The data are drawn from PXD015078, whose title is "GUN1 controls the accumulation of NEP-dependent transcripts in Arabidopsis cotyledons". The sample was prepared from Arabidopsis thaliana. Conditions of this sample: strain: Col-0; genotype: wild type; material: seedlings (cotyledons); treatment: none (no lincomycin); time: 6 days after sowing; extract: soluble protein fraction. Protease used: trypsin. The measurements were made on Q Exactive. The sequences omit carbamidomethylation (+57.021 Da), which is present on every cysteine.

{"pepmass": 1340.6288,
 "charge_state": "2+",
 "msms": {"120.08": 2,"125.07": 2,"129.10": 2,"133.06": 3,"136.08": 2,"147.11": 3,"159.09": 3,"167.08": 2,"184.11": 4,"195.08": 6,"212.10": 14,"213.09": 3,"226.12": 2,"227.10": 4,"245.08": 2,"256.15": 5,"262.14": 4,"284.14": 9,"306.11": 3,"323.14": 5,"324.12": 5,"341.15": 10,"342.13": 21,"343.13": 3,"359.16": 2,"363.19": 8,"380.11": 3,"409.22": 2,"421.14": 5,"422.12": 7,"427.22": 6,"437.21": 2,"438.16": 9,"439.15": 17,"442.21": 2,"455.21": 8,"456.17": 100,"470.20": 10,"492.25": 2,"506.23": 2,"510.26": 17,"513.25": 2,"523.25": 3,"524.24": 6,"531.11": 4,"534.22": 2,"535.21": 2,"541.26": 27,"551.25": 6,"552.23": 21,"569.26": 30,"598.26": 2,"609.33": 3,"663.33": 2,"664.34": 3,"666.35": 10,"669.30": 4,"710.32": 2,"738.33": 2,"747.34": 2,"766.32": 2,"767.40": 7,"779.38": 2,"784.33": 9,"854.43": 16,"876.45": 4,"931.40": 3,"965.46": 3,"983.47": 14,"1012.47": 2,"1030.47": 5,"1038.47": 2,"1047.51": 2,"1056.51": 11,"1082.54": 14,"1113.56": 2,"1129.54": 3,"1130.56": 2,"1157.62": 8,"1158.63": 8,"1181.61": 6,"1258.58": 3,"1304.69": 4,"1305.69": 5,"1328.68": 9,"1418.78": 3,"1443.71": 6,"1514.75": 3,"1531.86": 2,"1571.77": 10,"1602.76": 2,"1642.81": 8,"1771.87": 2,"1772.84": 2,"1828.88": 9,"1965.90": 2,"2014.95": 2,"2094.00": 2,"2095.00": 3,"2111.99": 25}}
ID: NPEDIPWGEAGADFVVESTGVFTDK
Conf.: 99%
Not ruled out: none close
Mods: none; Calculated monoisotopic mass: 2679.2340 Da; Matched intensity: 73%; Bond coverage: 22 of 24; Residues whose order the peaks leave open: N1-P2, G8-E9
Fragment ions:
m/z 456.17: b4
m/z 569.26: b5
m/z 541.26: a5
m/z 342.13: PED internal
m/z 552.23: b5-NH3
m/z 439.15: b4-NH3
m/z 510.26: y4
m/z 854.43: y8
m/z 1082.54: y10
m/z 983.47: y9
m/z 212.10: b2
m/z 1056.51: y20(2+)
m/z 1571.77: y15
m/z 666.35: y6
m/z 470.20: PWGE internal
m/z 341.15: b3
m/z 1828.88: y18
m/z 1328.68: y12
m/z 284.14: PW internal
m/z 438.16: b4-H2O
m/z 1642.81: y16
m/z 455.21: PEDI internal
m/z 363.19: y3
m/z 767.40: y7
m/z 551.25: b5-H2O
m/z 195.08: b2-NH3
m/z 1443.71: y13
m/z 1181.61: y11
m/z 256.15: PW-CO internal
m/z 324.12: b3-NH3
m/z 323.14: b3-H2O
m/z 262.14: y2
m/z 184.11: a2
m/z 227.10: PE internal
m/z 147.11: y1
m/z 2095.00: y20-H2O M+1
m/z 159.09: imm. W
m/z 965.46: y9-H2O
m/z 609.33: y5
m/z 1514.75: y14
m/z 492.25: y4-H2O
m/z 2014.95: y19
m/z 120.08: imm. F
m/z 129.10: y1-H2O
m/z 2094.00: y20-H2O
m/z 598.26: PWGEAG internal
m/z 245.08: ED internal
m/z 1047.51: y20-H2O(2+)